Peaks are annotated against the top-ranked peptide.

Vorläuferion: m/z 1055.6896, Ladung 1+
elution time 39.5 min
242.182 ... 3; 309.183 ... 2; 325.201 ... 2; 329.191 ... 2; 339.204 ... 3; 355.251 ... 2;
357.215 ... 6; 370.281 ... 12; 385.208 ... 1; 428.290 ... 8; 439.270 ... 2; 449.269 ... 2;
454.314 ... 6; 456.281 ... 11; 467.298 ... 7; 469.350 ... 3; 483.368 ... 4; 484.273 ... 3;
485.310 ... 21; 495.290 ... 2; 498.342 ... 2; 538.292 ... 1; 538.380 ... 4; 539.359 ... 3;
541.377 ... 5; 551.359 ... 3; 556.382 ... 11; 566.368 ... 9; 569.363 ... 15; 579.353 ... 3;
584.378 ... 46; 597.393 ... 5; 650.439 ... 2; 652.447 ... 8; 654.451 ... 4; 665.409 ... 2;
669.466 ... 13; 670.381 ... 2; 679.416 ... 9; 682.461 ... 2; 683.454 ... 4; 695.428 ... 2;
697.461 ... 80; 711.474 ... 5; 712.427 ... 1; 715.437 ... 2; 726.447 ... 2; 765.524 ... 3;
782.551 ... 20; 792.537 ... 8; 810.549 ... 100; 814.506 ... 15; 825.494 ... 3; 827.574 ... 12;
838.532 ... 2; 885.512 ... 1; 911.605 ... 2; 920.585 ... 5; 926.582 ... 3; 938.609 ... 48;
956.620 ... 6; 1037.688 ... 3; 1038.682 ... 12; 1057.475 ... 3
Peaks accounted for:
m/z 810.549: b7
m/z 697.461: b6
m/z 938.609: b8
m/z 584.378: b5
m/z 485.310: b4
m/z 782.551: a7
m/z 814.506: y7
m/z 669.466: a6
m/z 370.281: b3
m/z 556.382: a5
m/z 456.281: int(LKDV)
m/z 566.368: b5-H2O
m/z 792.537: b7-H2O
m/z 467.298: b4-H2O
m/z 357.215: int(LKD)
m/z 920.585: b8-H2O
m/z 1037.688: parent-H2O
m/z 242.182: b2
Potential peptides:
1. KLKDVLLQV (99%)
Calculated mass: 1054.6750 Da | Mass error: +6.9 ppm | Bonds covered: 7 of 8 | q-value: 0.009 | Protein match: Myosin-9 (MYH9, P35579) | Location: 1843-1851 | Precursor neutral mass: 1054.682 Da | Order taken from the database: K1-L2

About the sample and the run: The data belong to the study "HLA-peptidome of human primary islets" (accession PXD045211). In terms of species, the sample is from Homo sapiens. Conditions of this sample: material: pancreatic islets; clinical group: non-diabetic donor; treatment: none (untreated); extract: HLA class I-bound peptides (W6/32 immunoprecipitation). The peptides were not produced by a protease digestion step. The mass spectrometer used for acquisition was timsTOF SCP.